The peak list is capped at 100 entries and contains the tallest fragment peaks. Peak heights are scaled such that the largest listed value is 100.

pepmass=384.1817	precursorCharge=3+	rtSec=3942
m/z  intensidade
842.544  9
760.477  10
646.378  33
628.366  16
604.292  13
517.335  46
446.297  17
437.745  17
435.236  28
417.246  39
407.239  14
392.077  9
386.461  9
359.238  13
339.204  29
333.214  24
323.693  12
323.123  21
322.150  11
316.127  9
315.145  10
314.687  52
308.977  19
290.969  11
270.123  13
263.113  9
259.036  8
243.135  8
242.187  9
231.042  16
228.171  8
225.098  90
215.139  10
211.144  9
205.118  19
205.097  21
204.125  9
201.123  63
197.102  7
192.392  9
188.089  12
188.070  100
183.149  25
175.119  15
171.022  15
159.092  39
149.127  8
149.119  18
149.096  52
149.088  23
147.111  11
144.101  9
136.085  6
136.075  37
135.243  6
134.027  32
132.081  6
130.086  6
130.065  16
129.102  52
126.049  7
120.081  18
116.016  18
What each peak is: 147.111 y1+ | 333.214 y2+ | 446.297 y3+ | 517.335 y4+ | 646.378 y5+ | 323.693 y5++ | 437.745 y7++ | 392.077 b3+ | 129.102 y1-H2O+ | 130.086 y1-NH3+ | 215.139 y3-NH3++ | 628.366 y5-H2O+ | 314.687 y5-H2O++ | 259.036 b2-H2O+ | 134.027 a1+
Candidate: C[+58.0055]DDLEALK[+58.0055]K
How sure: 70%
Lower-ranked matches: something unlisted, probability 30%

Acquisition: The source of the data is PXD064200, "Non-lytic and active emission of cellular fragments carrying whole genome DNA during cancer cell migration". The material is from Mus musculus. The digesting enzyme was trypsin. Spectrometer: Orbitrap Fusion.